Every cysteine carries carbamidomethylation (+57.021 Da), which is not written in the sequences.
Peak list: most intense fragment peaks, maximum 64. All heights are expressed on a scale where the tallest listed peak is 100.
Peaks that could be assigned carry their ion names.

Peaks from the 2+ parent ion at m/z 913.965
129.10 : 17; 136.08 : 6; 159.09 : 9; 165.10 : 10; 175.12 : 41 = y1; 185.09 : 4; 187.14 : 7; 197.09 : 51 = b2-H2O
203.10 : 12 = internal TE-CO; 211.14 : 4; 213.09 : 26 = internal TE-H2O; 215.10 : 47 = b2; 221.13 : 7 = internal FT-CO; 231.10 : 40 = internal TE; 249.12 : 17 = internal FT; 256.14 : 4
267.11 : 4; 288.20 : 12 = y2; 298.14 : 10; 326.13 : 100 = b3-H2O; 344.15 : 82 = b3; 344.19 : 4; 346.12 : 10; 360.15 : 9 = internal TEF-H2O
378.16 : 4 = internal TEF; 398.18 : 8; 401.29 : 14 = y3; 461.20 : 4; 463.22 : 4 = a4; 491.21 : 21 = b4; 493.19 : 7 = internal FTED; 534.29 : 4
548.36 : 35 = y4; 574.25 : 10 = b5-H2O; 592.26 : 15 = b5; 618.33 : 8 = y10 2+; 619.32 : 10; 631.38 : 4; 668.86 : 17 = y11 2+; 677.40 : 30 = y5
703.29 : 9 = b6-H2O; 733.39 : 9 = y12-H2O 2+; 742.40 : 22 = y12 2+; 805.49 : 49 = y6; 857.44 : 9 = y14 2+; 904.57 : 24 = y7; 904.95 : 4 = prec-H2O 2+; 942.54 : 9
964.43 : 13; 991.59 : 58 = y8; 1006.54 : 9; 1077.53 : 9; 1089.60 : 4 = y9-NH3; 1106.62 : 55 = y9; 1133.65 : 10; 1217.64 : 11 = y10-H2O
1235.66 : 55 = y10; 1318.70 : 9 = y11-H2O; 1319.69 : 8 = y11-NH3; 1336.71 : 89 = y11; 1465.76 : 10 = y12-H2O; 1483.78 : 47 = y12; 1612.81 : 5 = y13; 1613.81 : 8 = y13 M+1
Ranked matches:
* [+42.0106]-ATEFTEDSVKEFLLR	99%
Chemical formula: C82H127N19O28; Cleavages seen: 14 of 14; Source protein: SOWAHA-C winged helix-turn-helix domain-containing protein (DPMN_170687, A0A9D4DWR0); Order not fixed by the main ion series: none

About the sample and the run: Sample species: Dreissena polymorpha. Digestion protease: trypsin. Instrument | Q Exactive HF.